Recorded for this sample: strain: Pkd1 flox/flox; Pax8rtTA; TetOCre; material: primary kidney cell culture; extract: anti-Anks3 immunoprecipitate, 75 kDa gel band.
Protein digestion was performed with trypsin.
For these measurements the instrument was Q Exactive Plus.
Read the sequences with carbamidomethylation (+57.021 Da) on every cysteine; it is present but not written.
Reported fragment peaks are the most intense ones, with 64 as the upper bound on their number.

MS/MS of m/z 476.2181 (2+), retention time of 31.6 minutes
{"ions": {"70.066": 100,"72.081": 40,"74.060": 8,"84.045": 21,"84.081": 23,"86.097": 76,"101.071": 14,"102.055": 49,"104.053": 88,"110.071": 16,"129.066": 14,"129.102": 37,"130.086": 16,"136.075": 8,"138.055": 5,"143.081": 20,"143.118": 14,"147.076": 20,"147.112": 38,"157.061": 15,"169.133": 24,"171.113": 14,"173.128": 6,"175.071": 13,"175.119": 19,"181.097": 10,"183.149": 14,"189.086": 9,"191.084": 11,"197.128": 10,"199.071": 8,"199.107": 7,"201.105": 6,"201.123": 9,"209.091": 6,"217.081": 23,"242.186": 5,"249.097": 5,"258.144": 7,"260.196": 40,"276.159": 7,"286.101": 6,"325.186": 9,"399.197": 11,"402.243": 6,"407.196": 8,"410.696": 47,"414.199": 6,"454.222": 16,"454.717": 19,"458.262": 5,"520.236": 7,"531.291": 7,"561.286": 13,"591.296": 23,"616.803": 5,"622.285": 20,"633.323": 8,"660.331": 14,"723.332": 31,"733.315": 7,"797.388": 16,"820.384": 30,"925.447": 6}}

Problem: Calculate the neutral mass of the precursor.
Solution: 950.422 Da, from (m/z − 1.00728) × 2.

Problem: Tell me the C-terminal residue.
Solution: Residue: lysine (K).

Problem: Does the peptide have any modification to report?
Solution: The answer is no.

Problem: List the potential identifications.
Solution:
- MPTSQMEK, 99%

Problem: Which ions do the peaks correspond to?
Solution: 147.112 y1 | 407.196 y3 | 622.285 y5 | 723.332 y6 | 820.384 y7 | 410.696 y7++ | 129.102 y1-H2O | 130.086 y1-NH3 | 258.144 y2-H2O | 201.105 a2 | 414.199 PTSQ internal | 70.066 imm(P) | 74.060 imm(T) | 84.045 imm(E-H2O) | 84.081 imm(K-NH3) | 101.071 imm(Q) | 102.055 imm(E) | 104.053 imm(M)

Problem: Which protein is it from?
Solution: Growth factor receptor-bound protein 10 (Grb10, Q60760), residues 184 to 191.

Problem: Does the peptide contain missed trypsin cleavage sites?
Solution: Count: 0.